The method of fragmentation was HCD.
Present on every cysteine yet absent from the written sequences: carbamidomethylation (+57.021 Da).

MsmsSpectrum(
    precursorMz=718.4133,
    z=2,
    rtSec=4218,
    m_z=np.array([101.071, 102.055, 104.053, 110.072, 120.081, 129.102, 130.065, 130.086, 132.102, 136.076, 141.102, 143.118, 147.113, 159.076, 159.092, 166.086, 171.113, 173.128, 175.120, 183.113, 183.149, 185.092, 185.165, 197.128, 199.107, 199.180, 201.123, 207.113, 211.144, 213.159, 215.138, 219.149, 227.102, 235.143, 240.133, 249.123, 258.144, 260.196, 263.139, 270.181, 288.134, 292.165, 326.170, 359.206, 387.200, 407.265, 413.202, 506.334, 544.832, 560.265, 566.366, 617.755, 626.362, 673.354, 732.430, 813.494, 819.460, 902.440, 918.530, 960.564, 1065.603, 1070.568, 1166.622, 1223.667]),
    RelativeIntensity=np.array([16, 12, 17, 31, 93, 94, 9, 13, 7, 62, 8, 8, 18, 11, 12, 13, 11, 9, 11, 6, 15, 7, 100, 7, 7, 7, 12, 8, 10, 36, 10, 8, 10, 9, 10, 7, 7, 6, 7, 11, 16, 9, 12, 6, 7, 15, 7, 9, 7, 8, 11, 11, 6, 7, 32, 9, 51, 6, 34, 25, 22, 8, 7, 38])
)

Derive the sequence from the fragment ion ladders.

The precursor ion (m/z 718.4133, charge 2+) has a neutral mass of 1434.812 Da.

Start at 19.018 (water plus a proton) and follow the y series from the C-terminus:
y1 147.113: +128.095 = K
y2 260.196: +113.083 = L/I
y3 407.265: +147.069 = F
y4 506.334: +99.069 = V
y6 732.430: +226.096 = maybe E + P; order not shown
y7 819.460: +87.030 = S
y8 918.530: +99.070 = V
y9 1065.603: +147.073 = F
y11 1223.667: +158.064 = maybe A + S, or G + T; order not shown
Subtracting the last y ion from MH+: 212.15 = maybe L/I + V; order not shown

b ions read from the N-terminal end; the starting point is a proton (1.007):
b2 213.159: +212.152 = maybe L/I + V; order not shown
b3 270.181: +57.022 = G

Joining the ladders at b 270.181 and y 1065.603: 101.04 = T

These singly charged ions give only part of the sequence: {212.152}GTFVS{226.096}VFLK. Leu and Ile weigh the same, so both are written L.

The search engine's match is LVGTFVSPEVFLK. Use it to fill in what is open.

LV accounts for the 212.152 gap (calc. 212.152).
PE accounts for the 226.096 gap (calc. 226.095).
The peptide's calculated mass is 1434.812 Da.

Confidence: high
Assigned peaks: Imm-E at 102.055, Imm-F at 120.081, y1-H2O+ at 129.102, y1-NH3+ at 130.086, y1+ at 147.113, internal GT at 159.076, internal SP at 185.092, a2+ at 185.165, internal PE-CO at 199.107, b2+ at 213.159, internal PE at 227.102, internal VGT-H2O at 240.133, internal TF at 249.123, internal VGT at 258.144, y2+ at 260.196, b3+ at 270.181, internal PEV at 326.170, y3+ at 407.265, internal VSPE at 413.202, y4+ at 506.334, y6+ at 732.430, y7+ at 819.460, y8+ at 918.530, y9+ at 1065.603, y11+ at 1223.667